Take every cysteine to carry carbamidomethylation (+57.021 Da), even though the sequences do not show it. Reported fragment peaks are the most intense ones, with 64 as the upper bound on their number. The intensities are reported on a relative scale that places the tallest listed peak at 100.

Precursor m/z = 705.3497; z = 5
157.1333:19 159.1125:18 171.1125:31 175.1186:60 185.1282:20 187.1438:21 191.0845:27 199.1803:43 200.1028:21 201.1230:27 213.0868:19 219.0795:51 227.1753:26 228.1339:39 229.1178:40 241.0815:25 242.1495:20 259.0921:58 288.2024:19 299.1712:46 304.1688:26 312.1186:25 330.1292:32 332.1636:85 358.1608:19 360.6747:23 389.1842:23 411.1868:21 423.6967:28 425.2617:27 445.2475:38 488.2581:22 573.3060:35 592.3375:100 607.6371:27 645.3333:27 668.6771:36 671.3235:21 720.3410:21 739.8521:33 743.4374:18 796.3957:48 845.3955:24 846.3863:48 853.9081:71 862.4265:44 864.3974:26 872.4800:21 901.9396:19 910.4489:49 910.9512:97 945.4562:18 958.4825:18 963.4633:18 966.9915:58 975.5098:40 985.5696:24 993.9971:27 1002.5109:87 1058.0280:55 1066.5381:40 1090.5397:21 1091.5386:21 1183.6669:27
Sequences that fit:
1. M(ox)ALIQM(ox)GSVEEAVQALIDLHNHDLGENHHLR: confident
Bonds covered: 21 of 30
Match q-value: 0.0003
Organism: Homo sapiens
Assignments: internal-AL-CO 157.13; internal-AV 171.11; y1 175.12; internal-AL 185.13; a2 191.08; internal-QA 200.10; internal-VE-CO 201.12; b2 219.08; internal-VQ 228.13; internal-VE 229.12; internal-EE-H2O 241.08; internal-IQ 242.15; internal-EE 259.09; y2 288.20; internal-AVQ 299.17; a3 304.17; internal-EEA-H2O 312.12; internal-EEA 330.13; b3 332.16; internal-VEE 358.16; internal-IQM(ox) 389.18; y3 425.26; b4 445.25; y8^2 488.26; b5 573.31; y17^3 668.68; y11^2 671.32; b6 720.34; y12^2 739.85; y13^2 796.40; y7-NH3 845.40; b8-H2O 846.39; y14^2 853.91; y7 862.43; b8 864.40; y15-NH3^2 901.94; y15^2 910.45; y15^2 iso1 910.95; b9-H2O 945.46; y8-NH3 958.48; b9 963.46; y16^2 966.99; y8 975.51; y17-NH3^2 994.00; y17^2 1002.51; y18-NH3^2 1058.03; y18^2 1066.54; y9 1090.54; b20^2 1091.54
Probable second peptide in the scan: ILPTLEAVAALGNK, charge 2, m/z 705.42; its peaks: b2 227.18; y8 743.44; y9 872.48; y10 985.57; y12 1183.67

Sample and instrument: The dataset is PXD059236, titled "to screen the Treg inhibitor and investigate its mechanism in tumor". The sample originates from Homo sapiens. 293T-RUNX1-Clu-Myc cells pretreated with MG132 (5 µM, 1 h), then Lac for 6 h; anti-RUNX1 or IgG immunoprecipitation, SDS-PAGE with silver staining, gel strips cut into 2 mm slices, in-gel digestion; Orbitrap Fusion Lumos LC-MS/MS. Digestion was done with trypsin. The instrument in this experiment was Orbitrap Fusion Lumos; ions were fragmented by HCD.